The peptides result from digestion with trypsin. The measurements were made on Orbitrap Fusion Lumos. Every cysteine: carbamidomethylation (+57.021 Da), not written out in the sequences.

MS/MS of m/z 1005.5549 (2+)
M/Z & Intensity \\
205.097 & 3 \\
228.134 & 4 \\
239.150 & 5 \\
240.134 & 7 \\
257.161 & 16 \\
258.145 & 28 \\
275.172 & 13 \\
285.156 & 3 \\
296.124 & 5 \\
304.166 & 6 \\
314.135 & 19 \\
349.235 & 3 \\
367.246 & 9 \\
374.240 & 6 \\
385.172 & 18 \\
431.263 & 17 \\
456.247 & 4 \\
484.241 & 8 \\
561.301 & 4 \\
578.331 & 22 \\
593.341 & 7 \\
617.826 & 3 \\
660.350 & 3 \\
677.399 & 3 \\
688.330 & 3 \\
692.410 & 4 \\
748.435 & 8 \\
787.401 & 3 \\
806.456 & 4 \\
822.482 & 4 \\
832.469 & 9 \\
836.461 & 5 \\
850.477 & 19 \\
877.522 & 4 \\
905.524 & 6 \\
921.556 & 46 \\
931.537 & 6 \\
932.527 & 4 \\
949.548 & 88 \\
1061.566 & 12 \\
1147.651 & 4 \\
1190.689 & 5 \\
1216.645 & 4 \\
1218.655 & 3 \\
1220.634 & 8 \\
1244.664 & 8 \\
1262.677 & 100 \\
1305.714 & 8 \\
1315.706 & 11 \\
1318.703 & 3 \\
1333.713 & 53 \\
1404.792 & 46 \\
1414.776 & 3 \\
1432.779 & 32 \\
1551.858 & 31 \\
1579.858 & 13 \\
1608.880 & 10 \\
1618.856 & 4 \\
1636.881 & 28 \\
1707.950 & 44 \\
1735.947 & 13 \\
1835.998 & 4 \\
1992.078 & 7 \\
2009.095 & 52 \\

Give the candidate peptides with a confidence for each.
LPRPEVGTVPTDAVFGVQK
Reliability: 99%
Runners-up: -

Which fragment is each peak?
205.097  int. FG
228.134  int. VQ
257.161  y2-H2O
258.145  y2-NH3
275.172  y2
285.156  int. GVQ
296.124  int. PTD-H2O
304.166  int. VFG
314.135  int. PTD
349.235  b3-H2O
367.246  b3
374.240  y3
385.172  int. PTDA
431.263  y4
484.241  int. PEVGT
561.301  y5-NH3
578.331  y5
593.341  b5
677.399  y6
692.410  b6
748.435  y7
822.482  a8
832.469  b8-H2O
850.477  b8
921.556  a9
931.537  b9-H2O
932.527  b9-NH3
949.548  b9
1061.566  y10
1147.651  b11
1244.664  b12-H2O
1262.677  b12
1305.714  a13
1315.706  b13-H2O
1318.703  y13
1333.713  b13
1404.792  a14
1414.776  b14-H2O
1432.779  b14
1551.858  a15
1579.858  b15
1608.880  a16
1618.856  b16-H2O
1636.881  b16
1707.950  a17
1735.947  b17

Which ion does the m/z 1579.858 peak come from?
m/z 1579.858 is due to b15, that is, the first 15 residues (LPRPEVGTVPTDAVF), charge 1+.